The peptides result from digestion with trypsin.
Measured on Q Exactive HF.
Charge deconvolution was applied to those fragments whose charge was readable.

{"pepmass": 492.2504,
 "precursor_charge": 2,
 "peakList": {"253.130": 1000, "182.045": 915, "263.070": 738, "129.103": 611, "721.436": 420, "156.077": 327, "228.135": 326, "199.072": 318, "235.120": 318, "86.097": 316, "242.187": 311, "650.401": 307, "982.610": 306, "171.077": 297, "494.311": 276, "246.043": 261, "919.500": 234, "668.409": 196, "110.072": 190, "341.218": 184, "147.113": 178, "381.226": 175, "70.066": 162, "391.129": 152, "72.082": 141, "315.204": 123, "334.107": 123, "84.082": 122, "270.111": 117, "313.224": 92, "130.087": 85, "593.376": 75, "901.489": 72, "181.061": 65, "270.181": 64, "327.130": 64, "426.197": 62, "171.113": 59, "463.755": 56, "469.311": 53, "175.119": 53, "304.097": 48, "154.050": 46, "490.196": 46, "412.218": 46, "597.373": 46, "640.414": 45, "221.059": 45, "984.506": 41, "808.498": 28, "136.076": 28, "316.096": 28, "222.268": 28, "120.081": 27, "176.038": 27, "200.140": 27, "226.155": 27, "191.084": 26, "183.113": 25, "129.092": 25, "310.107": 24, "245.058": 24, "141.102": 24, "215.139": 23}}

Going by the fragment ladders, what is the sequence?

The uncharged mass of the precursor at m/z 492.2504 (2+) is 982.486 Da.

y series, C-terminal residue first, counted from water plus a proton (19.018):
y1 156.077: +137.059 = H
y2 253.130: +97.053 = P
y3 381.226: +128.096 = K
y4 494.311: +113.085 = L/I
y5 593.376: +99.065 = V
y6 650.401: +57.025 = G
y7 721.436: +71.035 = A
Interval from the last y ion to the full peptide (MH+): 262.06 = a gap that fits D + M(+15.99) (order open)

For the b series, read from the N-terminus and start from a proton (1.007):
b2 263.070: +262.063 = a gap that fits D + M(+15.99), or M + M (order open)
b3 334.107: +71.037 = A
b4 391.129: +57.022 = G
b5 490.196: +99.067 = V

That gives [262.063]AGVLKPH; these steps do not settle the rest. I and L are not distinguished.

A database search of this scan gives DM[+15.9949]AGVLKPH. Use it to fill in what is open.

262.063 = DM[+15.9949] (calculated 262.062)
Peptide mass: 982.491 Da (calculated).

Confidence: 99%
What each peak is: 70.07 Imm-P, 72.08 Imm-V, 84.08 Imm-K-NH3, 86.10 Imm-L/I, 110.07 Imm-H, 156.08 y1, 199.07 b2-CH4SO, 226.16 int. KP, 228.14 int. AGV, 235.12 y2-H2O, 242.19 int. LK, 245.06 b2-H2O, 253.13 y2, 263.07 b2, 270.11 b3-CH4SO, 270.18 int. GVL, 316.10 b3-H2O, 327.13 b4-CH4SO, 334.11 b3, 341.22 int. AGVL, 381.23 y3, 391.13 b4, 426.20 b5-CH4SO, 490.20 b5, 494.31 y4, 593.38 y5, 650.40 y6, 721.44 y7